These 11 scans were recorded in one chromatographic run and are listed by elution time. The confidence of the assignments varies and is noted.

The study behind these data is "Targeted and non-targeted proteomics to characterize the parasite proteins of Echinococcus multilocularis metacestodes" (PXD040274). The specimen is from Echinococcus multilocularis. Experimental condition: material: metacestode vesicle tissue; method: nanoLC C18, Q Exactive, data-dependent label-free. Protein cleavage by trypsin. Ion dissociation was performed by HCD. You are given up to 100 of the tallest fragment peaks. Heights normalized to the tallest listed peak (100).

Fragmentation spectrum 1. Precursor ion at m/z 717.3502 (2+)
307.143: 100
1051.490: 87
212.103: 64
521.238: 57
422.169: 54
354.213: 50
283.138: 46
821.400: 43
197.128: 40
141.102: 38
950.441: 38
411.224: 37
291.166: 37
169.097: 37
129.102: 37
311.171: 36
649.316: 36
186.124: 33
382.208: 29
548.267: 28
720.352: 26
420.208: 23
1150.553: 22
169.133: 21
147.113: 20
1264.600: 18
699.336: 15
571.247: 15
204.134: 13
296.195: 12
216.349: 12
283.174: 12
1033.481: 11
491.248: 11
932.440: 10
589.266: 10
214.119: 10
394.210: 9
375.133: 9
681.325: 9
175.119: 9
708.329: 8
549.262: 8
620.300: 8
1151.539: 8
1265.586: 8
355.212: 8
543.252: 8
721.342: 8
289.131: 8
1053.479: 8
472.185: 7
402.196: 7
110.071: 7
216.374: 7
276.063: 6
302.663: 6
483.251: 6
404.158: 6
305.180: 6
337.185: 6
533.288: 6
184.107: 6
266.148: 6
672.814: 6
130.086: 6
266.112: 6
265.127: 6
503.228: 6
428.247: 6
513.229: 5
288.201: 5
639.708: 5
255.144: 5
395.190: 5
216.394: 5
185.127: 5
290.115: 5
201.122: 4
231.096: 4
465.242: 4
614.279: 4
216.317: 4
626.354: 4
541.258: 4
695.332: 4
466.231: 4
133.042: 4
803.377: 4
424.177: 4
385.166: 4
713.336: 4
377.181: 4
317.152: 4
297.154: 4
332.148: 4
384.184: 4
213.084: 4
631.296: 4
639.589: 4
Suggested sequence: APNVTETATGAESGK with an M+1 precursor
Certainty: 99%
Alternative assignments: none in contention
Modifications: none
Formula: C58H97N17O25
Intensity explained: 58%
Observed mass: 1432.686 Da (M+1 peak)
Fragment ions: 147.113 [y1], 204.134 [y2], 291.166 [y3], 420.208 [y4], 491.248 [y5], 548.267 [y6], 649.316 [y7], 720.352 [y8], 821.400 [y9], 950.441 [y10], 1051.490 [y11], 1150.553 [y12], 1264.600 [y13], 681.325 [y14(2+)], 169.097 [b2], 283.138 [b3], 382.208 [b4], 483.251 [b5], 129.102 [y1-H2O], 130.086 [y1-NH3], 186.124 [y2-H2O], 402.196 [y4-H2O], 932.440 [y10-H2O], 1033.481 [y11-H2O], 672.814 [y14-NH3(2+)], 265.127 [b3-H2O], 266.112 [b3-NH3], 465.242 [b5-H2O], 466.231 [b5-NH3], 695.332 [b7-H2O], 141.102 [a2], 255.144 [a3], 354.213 [a4], 708.329 [precursor-NH3(2+)], 184.107 [int(PN-CO)], 201.122 [int(VT)], 212.103 [int(PN)], 214.119 [int(NV)], 231.096 [int(TE)], 311.171 [int(PNV)], 541.258 [int(PNVTE)]

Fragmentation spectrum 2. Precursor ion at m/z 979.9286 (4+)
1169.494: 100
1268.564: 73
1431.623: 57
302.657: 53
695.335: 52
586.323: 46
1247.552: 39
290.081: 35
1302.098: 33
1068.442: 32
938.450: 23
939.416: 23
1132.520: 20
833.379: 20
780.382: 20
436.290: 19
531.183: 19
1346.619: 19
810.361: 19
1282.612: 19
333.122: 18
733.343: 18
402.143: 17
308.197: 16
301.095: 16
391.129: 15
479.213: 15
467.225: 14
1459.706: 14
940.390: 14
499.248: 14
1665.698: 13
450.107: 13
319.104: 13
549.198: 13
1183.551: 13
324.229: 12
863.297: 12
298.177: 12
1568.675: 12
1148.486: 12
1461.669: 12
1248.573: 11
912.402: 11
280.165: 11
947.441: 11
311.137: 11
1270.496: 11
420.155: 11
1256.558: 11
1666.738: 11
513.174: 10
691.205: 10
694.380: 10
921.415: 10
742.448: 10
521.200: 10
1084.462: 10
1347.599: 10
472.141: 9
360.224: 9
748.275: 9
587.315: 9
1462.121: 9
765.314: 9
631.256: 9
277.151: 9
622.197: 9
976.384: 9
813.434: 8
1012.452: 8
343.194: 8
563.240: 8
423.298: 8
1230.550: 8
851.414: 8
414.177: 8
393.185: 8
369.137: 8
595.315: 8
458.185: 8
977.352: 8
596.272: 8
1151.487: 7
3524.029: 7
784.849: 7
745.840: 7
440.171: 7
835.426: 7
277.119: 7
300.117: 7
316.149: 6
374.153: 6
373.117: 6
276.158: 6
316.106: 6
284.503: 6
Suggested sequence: TGTC[+57.0215]EC[+57.0215]TALGTC[+57.0215]PPIKGGDDASPHYVTEEDVEYER with an M+2 precursor
Certainty: 98%
Alternative assignments: none in contention
Modifications: carbamidomethylation on C4, carbamidomethylation on C6 and carbamidomethylation on C12
Formula: C162H248N44O63S3
Intensity explained: 52%
Observed mass: 3915.685 Da (M+2 peak)
Fragment ions: 467.225 [y3], 596.272 [y4], 695.335 [y5], 810.361 [y6], 939.416 [y7], 1068.442 [y8], 1169.494 [y9], 1268.564 [y10], 1431.623 [y11], 1568.675 [y12], 784.849 [y12(2+)], 833.379 [y13(2+)], 912.402 [y15(2+)], 1084.462 [y19(2+)], 1148.486 [y20(2+)], 1302.098 [y23(2+)], 420.155 [b4], 549.198 [b5], 1247.552 [b34(3+)], 1151.487 [y9-H2O], 402.143 [b4-H2O], 531.183 [b5-H2O], 691.205 [b6-H2O], 863.297 [b8-H2O], 976.384 [b9-H2O], 521.200 [a5], 290.081 [int(C[+57.0215]E)], 301.095 [int(GTC[+57.0215]-H2O)], 308.197 [int(PPI)], 319.104 [int(GTC[+57.0215])], 333.122 [int(C[+57.0215]TA)], 373.117 [int(TC[+57.0215]E-H2O)], 391.129 [int(TC[+57.0215]E)], 393.185 [int(ASPH)], 436.290 [int(PPIK)]

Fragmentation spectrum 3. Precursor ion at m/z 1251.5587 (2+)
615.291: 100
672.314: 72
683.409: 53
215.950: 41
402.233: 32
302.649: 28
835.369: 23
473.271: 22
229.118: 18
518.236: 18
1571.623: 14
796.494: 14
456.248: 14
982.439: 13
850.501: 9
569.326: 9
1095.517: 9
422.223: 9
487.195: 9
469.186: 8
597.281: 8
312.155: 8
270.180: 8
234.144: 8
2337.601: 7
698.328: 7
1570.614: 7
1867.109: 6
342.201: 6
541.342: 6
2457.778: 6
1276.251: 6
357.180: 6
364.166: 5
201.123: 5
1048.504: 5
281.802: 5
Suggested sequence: VEISEGTLTPDTSDVDC[+57.0215]C[+57.0215]VSTSK with an M+2 precursor
Certainty: 90%
Alternative assignments: none in contention
Modifications: carbamidomethylation on C17 and carbamidomethylation on C18
Formula: C100H166N26O44S2
Intensity explained: 29%
Observed mass: 2501.103 Da (M+2 peak)
Fragment ions: 234.144 [y2], 422.223 [y4], 1570.614 [y14], 229.118 [b2], 342.201 [b3], 615.291 [b6], 597.281 [b6-H2O], 698.328 [b7-H2O], 201.123 [a2], 1571.623 [y14 13C]

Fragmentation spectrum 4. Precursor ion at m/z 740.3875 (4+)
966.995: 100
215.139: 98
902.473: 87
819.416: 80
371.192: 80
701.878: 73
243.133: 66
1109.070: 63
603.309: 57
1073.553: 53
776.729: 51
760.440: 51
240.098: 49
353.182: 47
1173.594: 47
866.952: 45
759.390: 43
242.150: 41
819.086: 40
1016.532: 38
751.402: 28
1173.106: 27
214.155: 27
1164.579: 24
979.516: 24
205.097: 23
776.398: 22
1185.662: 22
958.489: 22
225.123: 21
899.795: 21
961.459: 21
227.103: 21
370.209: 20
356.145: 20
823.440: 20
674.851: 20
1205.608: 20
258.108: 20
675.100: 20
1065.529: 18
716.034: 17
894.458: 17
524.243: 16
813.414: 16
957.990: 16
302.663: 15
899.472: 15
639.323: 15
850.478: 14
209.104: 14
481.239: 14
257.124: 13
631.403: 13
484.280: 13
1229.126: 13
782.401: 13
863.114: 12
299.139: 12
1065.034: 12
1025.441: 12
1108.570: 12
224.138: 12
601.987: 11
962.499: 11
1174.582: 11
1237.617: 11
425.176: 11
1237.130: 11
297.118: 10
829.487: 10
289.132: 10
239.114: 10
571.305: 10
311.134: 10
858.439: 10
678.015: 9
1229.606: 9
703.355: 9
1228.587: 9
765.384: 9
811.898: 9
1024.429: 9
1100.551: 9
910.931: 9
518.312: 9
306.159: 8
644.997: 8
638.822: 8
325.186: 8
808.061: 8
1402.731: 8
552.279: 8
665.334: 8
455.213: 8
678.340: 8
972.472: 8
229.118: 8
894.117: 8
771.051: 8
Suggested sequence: LEQLQQANVEASKDSGRLNDELLVMR with an M+2 precursor
Certainty: 98%
Alternative assignments: none in contention
Modifications: none
Formula: C123H210N38O44S
Intensity explained: 58%
Observed mass: 2957.521 Da (M+2 peak)
Fragment ions: 306.159 [y2], 518.312 [y4], 631.403 [y5], 760.440 [y6], 1402.731 [y12], 701.878 [y12(2+)], 759.390 [y13(2+)], 823.440 [y14(2+)], 866.952 [y15(2+)], 902.473 [y16(2+)], 601.987 [y16(3+)], 966.995 [y17(2+)], 644.997 [y17(3+)], 1016.532 [y18(2+)], 678.015 [y18(3+)], 1073.553 [y19(2+)], 716.034 [y19(3+)], 1109.070 [y20(2+)], 1173.106 [y21(2+)], 782.401 [y21(3+)], 1237.130 [y22(2+)], 243.133 [b2], 371.192 [b3], 484.280 [b4], 289.132 [y2-NH3], 858.439 [y7-NH3], 972.472 [y8-NH3], 957.990 [y17-H2O(2+)], 958.489 [y17-NH3(2+)], 1065.034 [y19-NH3(2+)], 1100.551 [y20-NH3(2+)], 1164.579 [y21-NH3(2+)], 225.123 [b2-H2O], 353.182 [b3-H2O], 215.139 [a2], 214.155 [int(QL-CO)], 229.118 [int(VE)], 240.098 [int(EQ-H2O)], 242.150 [int(QL)], 257.124 [int(QQ)], 258.108 [int(EQ)], 370.209 [int(QLQ)], 1065.529 [y19-NH3(2+) 13C]

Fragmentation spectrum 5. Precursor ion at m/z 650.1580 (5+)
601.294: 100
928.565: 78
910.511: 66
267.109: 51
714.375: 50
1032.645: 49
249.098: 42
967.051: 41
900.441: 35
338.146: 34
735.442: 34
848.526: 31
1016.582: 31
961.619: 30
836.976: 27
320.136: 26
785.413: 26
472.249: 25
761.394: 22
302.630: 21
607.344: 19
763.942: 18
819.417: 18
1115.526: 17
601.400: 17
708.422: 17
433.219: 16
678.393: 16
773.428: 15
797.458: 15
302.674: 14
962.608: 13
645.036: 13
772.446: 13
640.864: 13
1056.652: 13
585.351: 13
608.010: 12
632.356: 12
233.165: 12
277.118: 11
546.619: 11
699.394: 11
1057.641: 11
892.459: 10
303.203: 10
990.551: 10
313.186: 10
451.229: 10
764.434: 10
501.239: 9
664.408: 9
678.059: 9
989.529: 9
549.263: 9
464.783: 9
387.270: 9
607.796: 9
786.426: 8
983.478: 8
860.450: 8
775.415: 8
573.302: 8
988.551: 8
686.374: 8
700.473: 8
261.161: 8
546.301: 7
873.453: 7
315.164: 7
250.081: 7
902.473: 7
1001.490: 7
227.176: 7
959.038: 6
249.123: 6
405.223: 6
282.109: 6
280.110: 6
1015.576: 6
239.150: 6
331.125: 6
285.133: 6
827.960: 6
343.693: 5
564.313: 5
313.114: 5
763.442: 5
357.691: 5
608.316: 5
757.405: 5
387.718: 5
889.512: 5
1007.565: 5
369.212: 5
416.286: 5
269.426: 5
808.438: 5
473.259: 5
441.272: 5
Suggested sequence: VRTDEIADTNVVIFEQGSSKKPMVTLVIR with an M+1 precursor
Certainty: 99%
Alternative assignments: none in contention
Modifications: none
Formula: C142H241N39O45S
Intensity explained: 51%
Observed mass: 3245.754 Da (M+1 peak)
Fragment ions: 387.270 [y3], 601.400 [y5], 700.473 [y6], 928.565 [y8], 464.783 [y8(2+)], 1056.652 [y9], 708.422 [y13(2+)], 772.446 [y14(2+)], 836.976 [y15(2+)], 910.511 [y16(2+)], 607.344 [y16(3+)], 967.051 [y17(2+)], 645.036 [y17(3+)], 1016.582 [y18(2+)], 678.059 [y18(3+)], 472.249 [b4], 601.294 [b5], 714.375 [b6], 357.691 [b6(2+)], 785.413 [b7], 900.441 [b8], 1001.490 [b9], 501.239 [b9(2+)], 1115.526 [b10], 607.796 [b11(2+)], 763.442 [y14-H2O(2+)], 763.942 [y14-NH3(2+)], 827.960 [y15-H2O(2+)], 1007.565 [y18-H2O(2+)], 239.150 [b2-NH3], 983.478 [b9-H2O], 549.263 [b10-H2O(2+)], 233.165 [int(IF-CO)], 249.123 [int(FE-CO)], 261.161 [int(IF)], 277.118 [int(FE)], 313.114 [int(DTN-H2O)], 313.186 [int(NVV)], 315.164 [int(TNV)], 331.125 [int(DTN)], 678.393 [y18(3+) 13C]

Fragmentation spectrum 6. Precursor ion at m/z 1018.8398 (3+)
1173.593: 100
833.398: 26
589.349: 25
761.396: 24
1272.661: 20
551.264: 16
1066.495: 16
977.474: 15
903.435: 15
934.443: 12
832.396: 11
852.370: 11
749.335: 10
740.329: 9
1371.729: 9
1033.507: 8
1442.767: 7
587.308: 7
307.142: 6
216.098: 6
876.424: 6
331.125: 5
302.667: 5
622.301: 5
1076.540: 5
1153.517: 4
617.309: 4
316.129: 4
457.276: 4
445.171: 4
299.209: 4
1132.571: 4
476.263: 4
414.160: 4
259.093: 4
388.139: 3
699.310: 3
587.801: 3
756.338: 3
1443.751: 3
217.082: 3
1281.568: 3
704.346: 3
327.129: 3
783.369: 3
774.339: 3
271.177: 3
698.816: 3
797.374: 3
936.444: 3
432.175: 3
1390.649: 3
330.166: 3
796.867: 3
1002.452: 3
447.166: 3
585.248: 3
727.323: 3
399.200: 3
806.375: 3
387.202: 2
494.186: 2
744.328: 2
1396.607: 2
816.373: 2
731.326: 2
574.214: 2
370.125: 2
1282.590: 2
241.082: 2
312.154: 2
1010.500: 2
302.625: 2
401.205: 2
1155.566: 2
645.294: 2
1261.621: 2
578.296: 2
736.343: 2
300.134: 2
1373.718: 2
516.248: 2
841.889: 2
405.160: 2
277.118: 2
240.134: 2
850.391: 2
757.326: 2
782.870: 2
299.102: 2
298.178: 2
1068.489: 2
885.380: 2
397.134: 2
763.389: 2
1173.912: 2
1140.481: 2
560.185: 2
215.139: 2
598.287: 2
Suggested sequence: KAVSAC[+57.0215]SGAAYSQDTLAVVPVTDGDIGMIR with an M+2 precursor
Certainty: 98%
Alternative assignments: none in contention
Modifications: carbamidomethylation on C6
Formula: C129H214N36O45S2
Intensity explained: 66%
Observed mass: 3053.498 Da (M+2 peak)
Fragment ions: 476.263 [y4], 589.349 [y5], 761.396 [y7], 876.424 [y8], 977.474 [y9], 1076.540 [y10], 1173.593 [y11], 587.308 [y11(2+)], 1272.661 [y12], 1371.729 [y13], 1442.767 [y14], 299.209 [b3], 457.276 [b5], 617.309 [b6], 704.346 [b7], 832.396 [b9], 903.435 [b10], 1066.495 [b11], 1153.517 [b12], 1396.607 [b14], 698.816 [b14(2+)], 749.335 [b15(2+)], 271.177 [y2-NH3], 1155.566 [y11-H2O], 578.296 [y11-H2O(2+)], 744.328 [b8-NH3], 740.329 [b15-H2O(2+)], 796.867 [b16-H2O(2+)], 797.374 [b16-NH3(2+)], 215.139 [int(TL)], 216.098 [int(SQ)], 217.082 [int(DT)], 298.178 [int(PVT)], 312.154 [int(DTL-H2O)], 330.166 [int(DTL)], 331.125 [int(SQD)], 401.205 [int(DTLA)], 432.175 [int(SQDT)], 494.186 [int(YSQD)], 585.248 [int(PVTDGD)], 833.398 [b9 13C]

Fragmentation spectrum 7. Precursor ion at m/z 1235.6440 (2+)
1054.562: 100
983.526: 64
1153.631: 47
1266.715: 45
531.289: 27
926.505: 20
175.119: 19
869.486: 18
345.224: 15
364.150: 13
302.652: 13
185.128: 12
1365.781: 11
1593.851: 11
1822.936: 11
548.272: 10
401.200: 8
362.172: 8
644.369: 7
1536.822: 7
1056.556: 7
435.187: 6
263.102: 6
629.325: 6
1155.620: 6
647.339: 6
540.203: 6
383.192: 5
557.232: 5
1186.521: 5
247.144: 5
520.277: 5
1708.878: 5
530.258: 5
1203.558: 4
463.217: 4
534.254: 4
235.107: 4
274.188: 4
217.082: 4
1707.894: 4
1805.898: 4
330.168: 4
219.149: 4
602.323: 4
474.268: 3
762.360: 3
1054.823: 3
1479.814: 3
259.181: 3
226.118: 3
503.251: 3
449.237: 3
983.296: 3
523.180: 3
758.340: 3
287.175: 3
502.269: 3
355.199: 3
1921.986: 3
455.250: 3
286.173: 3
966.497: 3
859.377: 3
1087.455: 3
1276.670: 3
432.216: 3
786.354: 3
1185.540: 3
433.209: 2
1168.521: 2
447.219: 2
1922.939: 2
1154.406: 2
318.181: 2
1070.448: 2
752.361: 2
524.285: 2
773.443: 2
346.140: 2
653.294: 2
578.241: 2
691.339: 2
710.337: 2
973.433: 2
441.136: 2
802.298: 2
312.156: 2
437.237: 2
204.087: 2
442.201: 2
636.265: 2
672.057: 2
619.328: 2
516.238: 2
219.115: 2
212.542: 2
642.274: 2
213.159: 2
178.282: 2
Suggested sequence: ALTDFVDNGGNVLVAGGPQLGEAVR with an M+1 precursor
Certainty: 99%
Alternative assignments: none in contention
Modifications: none
Formula: C107H173N31O36
Intensity explained: 79%
Observed mass: 2469.273 Da (M+1 peak)
Fragment ions: 175.119 [y1], 274.188 [y2], 345.224 [y3], 474.268 [y4], 531.289 [y5], 644.369 [y6], 869.486 [y8], 926.505 [y9], 983.526 [y10], 1054.562 [y11], 1153.631 [y12], 1266.715 [y13], 1365.781 [y14], 1479.814 [y15], 1536.822 [y16], 1593.851 [y17], 1707.894 [y18], 1822.936 [y19], 1921.986 [y20], 185.128 [b2], 286.173 [b3], 401.200 [b4], 548.272 [b5], 647.339 [b6], 762.360 [b7], 1203.558 [b12], 966.497 [y10-NH3], 1805.898 [y19-NH3], 383.192 [b4-H2O], 530.258 [b5-H2O], 629.325 [b6-H2O], 859.377 [b8-NH3], 973.433 [b10-NH3], 1087.455 [b11-NH3], 1185.540 [b12-H2O], 1186.521 [b12-NH3], 520.277 [a5], 213.159 [int(VL)], 217.082 [int(TD)], 219.149 [int(FV-CO)], 226.118 [int(PQ)], 235.107 [int(DF-CO)], 247.144 [int(FV)], 263.102 [int(DF)], 312.156 [int(LTD-H2O)], 330.168 [int(LTD)], 346.140 [int(TDF-H2O)], 362.172 [int(DFV)], 364.150 [int(TDF)], 463.217 [int(TDFV)]

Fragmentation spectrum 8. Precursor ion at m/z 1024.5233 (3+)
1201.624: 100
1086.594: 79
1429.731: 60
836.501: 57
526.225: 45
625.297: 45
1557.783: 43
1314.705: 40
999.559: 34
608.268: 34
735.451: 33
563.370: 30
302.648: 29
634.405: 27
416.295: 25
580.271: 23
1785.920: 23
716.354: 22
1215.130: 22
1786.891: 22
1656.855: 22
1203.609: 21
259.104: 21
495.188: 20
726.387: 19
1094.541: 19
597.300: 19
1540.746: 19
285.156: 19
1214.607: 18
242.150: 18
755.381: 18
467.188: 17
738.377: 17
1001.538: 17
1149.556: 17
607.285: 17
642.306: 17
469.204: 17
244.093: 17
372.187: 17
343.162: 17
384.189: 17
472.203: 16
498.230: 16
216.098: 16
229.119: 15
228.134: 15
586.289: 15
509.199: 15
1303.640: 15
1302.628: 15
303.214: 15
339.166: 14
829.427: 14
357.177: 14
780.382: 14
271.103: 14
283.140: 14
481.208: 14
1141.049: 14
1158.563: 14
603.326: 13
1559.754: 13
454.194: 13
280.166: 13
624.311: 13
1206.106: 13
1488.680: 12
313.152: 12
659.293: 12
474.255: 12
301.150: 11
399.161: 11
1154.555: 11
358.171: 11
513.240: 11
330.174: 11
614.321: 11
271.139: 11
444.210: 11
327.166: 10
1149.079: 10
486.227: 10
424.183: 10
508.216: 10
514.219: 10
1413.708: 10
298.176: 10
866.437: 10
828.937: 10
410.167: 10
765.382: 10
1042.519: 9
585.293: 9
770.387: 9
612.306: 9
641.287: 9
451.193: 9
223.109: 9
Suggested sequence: LGNSNGVIQSNSIEVQDIDSYTTAFIKR with an M+2 precursor
Certainty: 80%
Alternative assignments: LGNSNGVIQSN[+0.9840]SIEVQDIDSYTTAFIKR with an M+1 precursor, probability 20%
Observed mass: 3070.548 Da (M+2 peak)
Fragment ions (first sequence): 303.214 [y2], 416.295 [y3], 563.370 [y4], 634.405 [y5], 735.451 [y6], 836.501 [y7], 999.559 [y8], 1086.594 [y9], 1201.624 [y10], 1314.705 [y11], 1429.731 [y12], 1557.783 [y13], 1656.855 [y14], 828.937 [y14(2+)], 1785.920 [y15], 1214.607 [y21(2+)], 285.156 [b3], 372.187 [b4], 486.227 [b5], 1413.708 [b14], 1540.746 [y13-NH3], 770.387 [y13-H2O(2+)], 1149.079 [y20-H2O(2+)], 1149.556 [y20-NH3(2+)], 1206.106 [y21-NH3(2+)], 469.204 [b5-NH3], 526.225 [b6-NH3], 624.311 [b7-H2O], 625.297 [b7-NH3], 738.377 [b8-NH3], 866.437 [b9-NH3], 1154.555 [b12-NH3], 216.098 [int(QS)], 228.134 [int(VQ)], 229.119 [int(EV)], 242.150 [int(IQ)], 244.093 [int(QD)], 259.104 [int(GNS)], 271.139 [int(NGV)], 339.166 [int(EVQ-H2O)], 343.162 [int(VQD)], 357.177 [int(EVQ)], 358.171 [int(SNGV)], 444.210 [int(NSIE)], 472.203 [int(EVQD)]

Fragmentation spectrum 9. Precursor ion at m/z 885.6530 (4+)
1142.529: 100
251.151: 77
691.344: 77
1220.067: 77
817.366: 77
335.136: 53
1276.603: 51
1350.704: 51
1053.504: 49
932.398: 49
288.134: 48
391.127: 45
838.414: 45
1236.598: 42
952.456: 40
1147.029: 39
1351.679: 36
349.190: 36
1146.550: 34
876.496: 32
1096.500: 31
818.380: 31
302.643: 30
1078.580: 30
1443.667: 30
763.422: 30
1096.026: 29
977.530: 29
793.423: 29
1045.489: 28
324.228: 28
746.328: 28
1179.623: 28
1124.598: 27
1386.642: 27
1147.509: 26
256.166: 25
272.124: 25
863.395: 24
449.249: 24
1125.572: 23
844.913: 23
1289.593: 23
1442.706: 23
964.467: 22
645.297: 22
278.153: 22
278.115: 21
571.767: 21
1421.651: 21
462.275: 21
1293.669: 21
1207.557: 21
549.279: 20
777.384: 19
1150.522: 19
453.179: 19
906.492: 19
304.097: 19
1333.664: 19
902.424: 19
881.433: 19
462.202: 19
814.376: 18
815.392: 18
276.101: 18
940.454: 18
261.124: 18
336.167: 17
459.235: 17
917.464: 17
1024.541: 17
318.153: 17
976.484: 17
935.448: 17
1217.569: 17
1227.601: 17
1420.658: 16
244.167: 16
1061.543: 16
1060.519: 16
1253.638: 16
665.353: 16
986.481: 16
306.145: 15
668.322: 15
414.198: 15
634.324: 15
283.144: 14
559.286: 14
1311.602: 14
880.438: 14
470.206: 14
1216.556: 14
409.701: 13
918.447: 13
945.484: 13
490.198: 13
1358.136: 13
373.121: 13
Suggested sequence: SMGDVYNGYIFTSNWDRDKFPLDATYFC[+57.0215]R with an M+1 precursor
Certainty: 98%
Alternative assignments: none in contention
Modifications: carbamidomethylation on C28
Formula: C160H224N40O48S2
Intensity explained: 30%
Observed mass: 3538.583 Da (M+1 peak)
Fragment ions: 746.328 [y5], 817.366 [y6], 932.398 [y7], 1045.489 [y8], 1142.529 [y9], 571.767 [y9(2+)], 1289.593 [y10], 645.297 [y10(2+)], 844.913 [y13(2+)], 902.424 [y14(2+)], 1220.067 [y19(2+)], 1276.603 [y20(2+)], 1358.136 [y21(2+)], 1386.642 [y22(2+)], 1443.667 [y23(2+)], 276.101 [b3], 391.127 [b4], 490.198 [b5], 373.121 [b4-H2O], 462.202 [a5], 272.124 [int(GDV)], 304.097 [int(MGD)], 335.136 [int(YNG)]

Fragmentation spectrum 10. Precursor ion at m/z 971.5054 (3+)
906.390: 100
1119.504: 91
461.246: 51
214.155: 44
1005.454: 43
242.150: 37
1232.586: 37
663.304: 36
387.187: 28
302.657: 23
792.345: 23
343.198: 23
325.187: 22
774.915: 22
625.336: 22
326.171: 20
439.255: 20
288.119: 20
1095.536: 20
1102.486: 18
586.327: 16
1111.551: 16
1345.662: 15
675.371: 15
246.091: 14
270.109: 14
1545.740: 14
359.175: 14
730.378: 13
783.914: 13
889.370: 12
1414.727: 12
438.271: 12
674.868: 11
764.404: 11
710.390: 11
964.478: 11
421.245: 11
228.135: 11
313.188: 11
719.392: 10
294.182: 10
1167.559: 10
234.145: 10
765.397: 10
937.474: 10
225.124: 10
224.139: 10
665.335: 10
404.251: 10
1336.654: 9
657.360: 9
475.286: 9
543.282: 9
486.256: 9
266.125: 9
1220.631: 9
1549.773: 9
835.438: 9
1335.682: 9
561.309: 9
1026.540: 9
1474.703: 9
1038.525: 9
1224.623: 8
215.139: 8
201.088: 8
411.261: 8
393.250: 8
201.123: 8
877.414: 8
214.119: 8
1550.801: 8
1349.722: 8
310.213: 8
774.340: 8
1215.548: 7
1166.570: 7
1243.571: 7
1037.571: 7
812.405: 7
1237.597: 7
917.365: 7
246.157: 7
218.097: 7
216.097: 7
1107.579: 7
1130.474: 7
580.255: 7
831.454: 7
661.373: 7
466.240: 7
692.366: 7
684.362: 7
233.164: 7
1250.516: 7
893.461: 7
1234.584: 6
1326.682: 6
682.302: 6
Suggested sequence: QLTLFAQSLHQVAELLNVNESDSQAR with an M+1 precursor
Certainty: 99%
Alternative assignments: none in contention
Modifications: none
Formula: C125H203N37O43
Intensity explained: 63%
Observed mass: 2911.494 Da (M+1 peak)
Fragment ions: 246.157 [y2], 461.246 [y4], 663.304 [y6], 792.345 [y7], 906.390 [y8], 1005.454 [y9], 1119.504 [y10], 1232.586 [y11], 1345.662 [y12], 1474.703 [y13], 1545.740 [y14], 1335.682 [y24(2+)], 242.150 [b2], 343.198 [b3], 719.392 [b13(2+)], 783.914 [b14(2+)], 774.340 [y7-H2O], 889.370 [y8-NH3], 1102.486 [y10-NH3], 1215.548 [y11-NH3], 1326.682 [y24-H2O(2+)], 224.139 [b2-H2O], 225.124 [b2-NH3], 325.187 [b3-H2O], 326.171 [b3-NH3], 438.271 [b4-H2O], 439.255 [b4-NH3], 586.327 [b5-NH3], 657.360 [b6-NH3], 561.309 [b10-H2O(2+)], 625.336 [b11-H2O(2+)], 1349.722 [b12-NH3], 674.868 [b12-H2O(2+)], 675.371 [b12-NH3(2+)], 710.390 [b13-H2O(2+)], 1549.773 [b14-NH3], 774.915 [b14-H2O(2+)], 831.454 [b15-H2O(2+)], 214.155 [a2], 201.088 [int(AE)], 201.123 [int(SL)], 214.119 [int(NV)], 215.139 [int(LT)], 216.097 [int(QS)], 228.135 [int(QV)], 266.125 [int(HQ)], 466.240 [int(QSLH)]

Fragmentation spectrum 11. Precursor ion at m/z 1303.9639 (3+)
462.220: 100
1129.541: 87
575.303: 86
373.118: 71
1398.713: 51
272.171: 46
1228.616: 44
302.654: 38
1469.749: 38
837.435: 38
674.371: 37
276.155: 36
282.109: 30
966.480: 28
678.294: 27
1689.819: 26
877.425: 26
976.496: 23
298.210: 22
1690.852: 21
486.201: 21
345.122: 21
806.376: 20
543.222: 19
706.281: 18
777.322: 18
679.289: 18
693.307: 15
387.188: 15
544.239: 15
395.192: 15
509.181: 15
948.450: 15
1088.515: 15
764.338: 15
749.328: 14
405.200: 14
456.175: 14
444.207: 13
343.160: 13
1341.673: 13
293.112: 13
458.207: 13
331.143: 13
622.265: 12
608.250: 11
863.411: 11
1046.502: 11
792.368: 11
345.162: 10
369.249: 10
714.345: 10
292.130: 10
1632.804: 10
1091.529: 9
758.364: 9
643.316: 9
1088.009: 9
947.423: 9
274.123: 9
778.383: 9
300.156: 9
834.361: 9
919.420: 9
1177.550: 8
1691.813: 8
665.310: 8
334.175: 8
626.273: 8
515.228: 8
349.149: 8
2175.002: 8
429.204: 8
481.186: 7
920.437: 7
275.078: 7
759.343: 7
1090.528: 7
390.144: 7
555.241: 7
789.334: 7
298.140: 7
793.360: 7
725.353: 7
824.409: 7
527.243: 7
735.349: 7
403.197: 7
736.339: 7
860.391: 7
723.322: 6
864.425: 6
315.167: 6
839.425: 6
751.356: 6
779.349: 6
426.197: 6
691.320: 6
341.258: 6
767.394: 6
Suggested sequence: LALAC[+57.0215]GGYAVNSLNDLTPDC[+57.0215]LGYAGLVYEYVLGEEK with an M+2 precursor
Certainty: 85%
Alternative assignments: LALAC[+57.0215]GGYAVNSLN[+0.9840]DLTPDC[+57.0215]LGYAGLVYEYVLGEEK with an M+1 precursor, probability 15%
Modifications: carbamidomethylation on C5 and carbamidomethylation on C20
Formula: C174H267N41O57S2
Intensity explained: 63%
Observed mass: 3908.870 Da (M+2 peak)
Fragment ions (first sequence): 276.155 [y2], 405.200 [y3], 462.220 [y4], 575.303 [y5], 674.371 [y6], 837.435 [y7], 966.480 [y8], 1129.541 [y9], 1228.616 [y10], 1341.673 [y11], 1398.713 [y12], 1469.749 [y13], 1689.819 [y15], 2175.002 [y19], 1088.009 [y19(2+)], 298.210 [b3], 369.249 [b4], 643.316 [b7], 806.376 [b8], 877.425 [b9], 976.496 [b10], 1090.528 [b11], 1177.550 [b12], 1632.804 [b16], 387.188 [y3-H2O], 444.207 [y4-H2O], 948.450 [y8-H2O], 274.123 [int(C[+57.0215]L)], 275.078 [int(C[+57.0215]GG)], 292.130 [int(GYA)], 293.112 [int(YE)], 300.156 [int(LGE)], 315.167 [int(NSL)], 331.143 [int(C[+57.0215]LG)], 334.175 [int(YAV)], 343.160 [int(LND)], 349.149 [int(GGYA)], 373.118 [int(PDC[+57.0215])], 456.175 [int(YEY)], 486.201 [int(PDC[+57.0215]L)], 543.222 [int(PDC[+57.0215]LG)], 555.241 [int(VYEY)], 706.281 [int(PDC[+57.0215]LGY)], 1088.515 [y19(2+) 13C], 1091.529 [b11 13C]